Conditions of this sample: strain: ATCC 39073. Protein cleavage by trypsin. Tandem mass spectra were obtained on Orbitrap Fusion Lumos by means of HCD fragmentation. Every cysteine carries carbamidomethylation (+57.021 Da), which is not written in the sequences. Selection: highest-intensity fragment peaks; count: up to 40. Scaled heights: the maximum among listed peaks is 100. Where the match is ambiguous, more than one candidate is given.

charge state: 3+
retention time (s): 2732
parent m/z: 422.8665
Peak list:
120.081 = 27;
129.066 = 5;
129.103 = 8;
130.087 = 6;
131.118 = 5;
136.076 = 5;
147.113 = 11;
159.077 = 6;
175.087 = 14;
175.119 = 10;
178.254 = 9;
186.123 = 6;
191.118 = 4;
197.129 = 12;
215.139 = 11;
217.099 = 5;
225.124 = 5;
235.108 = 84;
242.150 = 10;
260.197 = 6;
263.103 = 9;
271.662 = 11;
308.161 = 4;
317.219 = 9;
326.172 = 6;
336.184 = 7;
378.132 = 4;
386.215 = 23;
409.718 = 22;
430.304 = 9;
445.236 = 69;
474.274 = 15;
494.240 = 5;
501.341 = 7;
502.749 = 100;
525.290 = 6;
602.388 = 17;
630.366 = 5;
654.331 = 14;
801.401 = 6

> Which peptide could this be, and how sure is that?
DFDAFERPGGR
Match probability: 99%

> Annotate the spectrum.
ion	m/z
imm(F)	120.08
y(1)	175.12
a(2)	235.11
b(2)	263.10
y(5) 2+	271.66
y(6) 2+	336.18
b(3)	378.13
y(4)	386.22
y(7) 2+	409.72
y(8) 2+	445.24
y(9)-NH3 2+	494.24
y(9) 2+	502.75
y(5)-NH3	525.29
y(6)-NH3	654.33
y(7)-NH3	801.40

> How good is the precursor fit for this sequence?
theoretical_mz=422.8669; error=-1.0 ppm.

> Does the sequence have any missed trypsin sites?
No, none.

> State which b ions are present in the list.
b2 and b3.